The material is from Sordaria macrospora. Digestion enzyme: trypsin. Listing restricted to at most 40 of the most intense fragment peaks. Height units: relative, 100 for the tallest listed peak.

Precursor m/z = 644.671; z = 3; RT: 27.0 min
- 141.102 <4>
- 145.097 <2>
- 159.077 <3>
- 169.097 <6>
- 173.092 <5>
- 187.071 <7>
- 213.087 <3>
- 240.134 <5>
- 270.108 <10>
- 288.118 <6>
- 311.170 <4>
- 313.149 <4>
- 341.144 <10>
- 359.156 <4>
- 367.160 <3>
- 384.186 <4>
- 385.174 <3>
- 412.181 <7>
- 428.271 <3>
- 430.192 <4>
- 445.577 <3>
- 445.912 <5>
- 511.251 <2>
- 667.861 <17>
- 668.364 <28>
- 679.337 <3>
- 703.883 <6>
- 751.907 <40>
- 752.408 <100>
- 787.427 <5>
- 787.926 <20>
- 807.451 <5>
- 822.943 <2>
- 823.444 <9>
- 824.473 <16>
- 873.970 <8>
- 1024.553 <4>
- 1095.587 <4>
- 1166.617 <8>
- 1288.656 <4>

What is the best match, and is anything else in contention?
GETAAPAPAAAAEPVAERPR, probability 99%

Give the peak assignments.
141.10	int AP-CO
145.10	int TA-CO
159.08	a2+
169.10	int AP
173.09	int TA
187.07	b2+
240.13	int AAP
270.11	b3-H2O+
288.12	b3+
311.17	int AAPA
341.14	b4-H2O+
359.16	b4+
412.18	b5-H2O+
428.27	y3+
430.19	b5+
511.25	int PAAAAE
667.86	y13++
751.91	y15++
787.43	y16++
807.45	y7-NH3+
822.94	y17++
824.47	y7+
1024.55	y9+
1095.59	y10+
1166.62	y11+

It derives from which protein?
Eukaryotic translation initiation factor 3 subunit A (TIF32, A0A8S8ZVP5), residues 939 to 958.

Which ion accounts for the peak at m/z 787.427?
m/z 787.427 = y16++; the last 16 residues (APAPAAAAEPVAERPR), charge 2+.

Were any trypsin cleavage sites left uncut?
Count: 0.